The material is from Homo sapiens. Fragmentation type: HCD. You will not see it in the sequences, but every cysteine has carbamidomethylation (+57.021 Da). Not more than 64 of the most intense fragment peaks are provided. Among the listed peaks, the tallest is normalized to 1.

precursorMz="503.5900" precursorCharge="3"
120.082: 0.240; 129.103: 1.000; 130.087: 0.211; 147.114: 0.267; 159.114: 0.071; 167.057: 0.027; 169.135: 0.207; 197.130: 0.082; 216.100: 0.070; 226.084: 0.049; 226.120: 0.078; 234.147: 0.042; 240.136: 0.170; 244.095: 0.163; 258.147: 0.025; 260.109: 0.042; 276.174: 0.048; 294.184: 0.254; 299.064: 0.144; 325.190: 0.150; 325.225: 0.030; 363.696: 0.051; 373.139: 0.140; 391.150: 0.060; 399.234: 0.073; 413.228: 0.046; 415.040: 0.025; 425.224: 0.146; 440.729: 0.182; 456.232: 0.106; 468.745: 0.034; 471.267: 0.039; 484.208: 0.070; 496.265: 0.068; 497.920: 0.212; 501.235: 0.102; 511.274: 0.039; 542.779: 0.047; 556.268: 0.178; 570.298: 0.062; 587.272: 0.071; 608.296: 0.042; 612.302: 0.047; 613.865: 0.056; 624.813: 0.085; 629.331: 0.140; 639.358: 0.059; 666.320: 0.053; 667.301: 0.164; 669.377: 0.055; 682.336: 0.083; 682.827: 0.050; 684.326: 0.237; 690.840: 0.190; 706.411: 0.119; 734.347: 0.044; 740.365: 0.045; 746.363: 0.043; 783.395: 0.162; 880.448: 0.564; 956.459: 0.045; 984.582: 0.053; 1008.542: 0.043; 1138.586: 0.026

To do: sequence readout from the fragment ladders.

The precursor at m/z 503.5900, charge 3+, has a neutral mass of 1507.748 Da.

y ions: C-terminus first, starting mass water plus a proton (19.018):
y1 147.114: +128.096 = K
y2 294.184: +147.070 = F
y3 425.224: +131.040 = M
y4 556.268: +131.044 = M
y5 684.326: +128.058 = Q
y6 783.395: +99.069 = V
y7 880.448: +97.053 = P
y8 1008.542: +128.094 = K
Last y -> MH+ (whole peptide): 500.21 = an open gap

Stepping through the b ions from the N-terminus, beginning from a proton (1.007):
b ion 501.235: +500.228 = an open gap
b ion 629.331: +128.096 = K

These singly charged ions give only part of the sequence: <gap 500.228>KPVQMMFK.

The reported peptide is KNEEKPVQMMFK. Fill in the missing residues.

KNEE accounts for the 500.228 gap (calc. 500.223).
The peptide's calculated mass is 1507.753 Da.

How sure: strong
Ion assignments: y1 at 147.11, y2 at 294.18, y3 at 425.22, y4 at 556.27, y5 at 684.33, y6 at 783.40, y7 at 880.45, y7(2+) at 440.73, y8 at 1008.54, y11(2+) at 690.84, b4 at 501.24, b5 at 629.33, b6(2+) at 363.70, b7(2+) at 413.23, b9(2+) at 542.78, b10(2+) at 608.30, y1-H2O at 129.10, y1-NH3 at 130.09, y2-H2O at 276.17, y5-NH3 at 667.30, y8-NH3(2+) at 496.27, y10-H2O(2+) at 624.81, y11-NH3(2+) at 682.34, b2-NH3 at 226.12, b4-NH3 at 484.21, b5-NH3 at 612.30, b8-NH3(2+) at 468.75, precursor-NH3(3+) at 497.92, int PV-CO at 169.14, int PV at 197.13, int NE-CO at 216.10, int NE-H2O at 226.08, int EK-H2O at 240.14, int NE at 244.10, int EK at 258.15, int QM at 260.11, int PVQ at 325.19, int KPV at 325.23, int NEE at 373.14, int QMM at 391.15, int PVQM at 456.23, int PVQMM at 587.27, immonium F at 120.08